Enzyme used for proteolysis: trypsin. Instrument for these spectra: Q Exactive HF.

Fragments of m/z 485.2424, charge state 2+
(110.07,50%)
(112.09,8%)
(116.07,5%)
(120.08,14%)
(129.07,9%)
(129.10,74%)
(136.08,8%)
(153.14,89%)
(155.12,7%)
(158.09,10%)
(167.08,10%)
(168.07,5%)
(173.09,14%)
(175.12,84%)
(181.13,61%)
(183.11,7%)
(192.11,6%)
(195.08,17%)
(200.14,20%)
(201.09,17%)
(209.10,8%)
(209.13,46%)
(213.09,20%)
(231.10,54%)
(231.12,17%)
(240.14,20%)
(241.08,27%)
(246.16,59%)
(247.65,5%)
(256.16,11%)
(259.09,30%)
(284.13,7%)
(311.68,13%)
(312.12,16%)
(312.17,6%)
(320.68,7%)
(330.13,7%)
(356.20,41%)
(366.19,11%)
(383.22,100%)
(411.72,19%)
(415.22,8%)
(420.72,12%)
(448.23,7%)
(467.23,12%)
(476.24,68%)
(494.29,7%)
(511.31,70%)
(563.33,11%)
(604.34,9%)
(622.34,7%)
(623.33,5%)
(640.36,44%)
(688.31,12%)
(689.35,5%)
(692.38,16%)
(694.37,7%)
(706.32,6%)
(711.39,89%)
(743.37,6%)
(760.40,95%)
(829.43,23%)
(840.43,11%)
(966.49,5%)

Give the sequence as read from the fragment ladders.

Precursor record: m/z 485.2424 | charge 2+ | neutral mass 968.470 Da.

y fragments, read from the C-terminus, starting with one water and one proton (19.018):
y1 175.12: +156.10 = R
y2 246.16: +71.04 = A
y3 383.22: +137.06 = H
y4 511.31: +128.09 = K
y5 640.36: +129.05 = E
y6 711.39: +71.03 = A
y7 840.43: +129.04 = E
Gap between the last y ion and the whole peptide (MH+): 129.05 = E

b series | from N-terminus | start H+ (1.007):
b2 259.09: +258.08 = possibly E + E
b3 330.13: +71.04 = A

The peptide EEAEKHAR is the match, with a theoretical mass of 968.468 Da.

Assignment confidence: 99%
Fragment annotation: 110.07 = imm(H), 112.09 = imm(R-NH3), 158.09 = y1-NH3, 173.09 = EA-CO internal, 175.12 = y1, 201.09 = EA internal, 209.10 = HA internal, 231.10 = a2, 241.08 = b2-H2O, 246.16 = y2, 247.65 = y4-NH3²⁺, 256.16 = y4²⁺, 259.09 = b2, 311.68 = y5-H2O²⁺, 312.12 = b3-H2O, 320.68 = y5²⁺, 330.13 = b3, 356.20 = y6²⁺, 366.19 = y3-NH3, 383.22 = y3, 411.72 = y7-H2O²⁺, 420.72 = y7²⁺, 476.24 = precursor-H2O²⁺, 494.29 = y4-NH3, 511.31 = y4, 622.34 = y5-H2O, 623.33 = y5-NH3, 640.36 = y5, 694.37 = y6-NH3, 706.32 = b6-H2O, 711.39 = y6, 840.43 = y7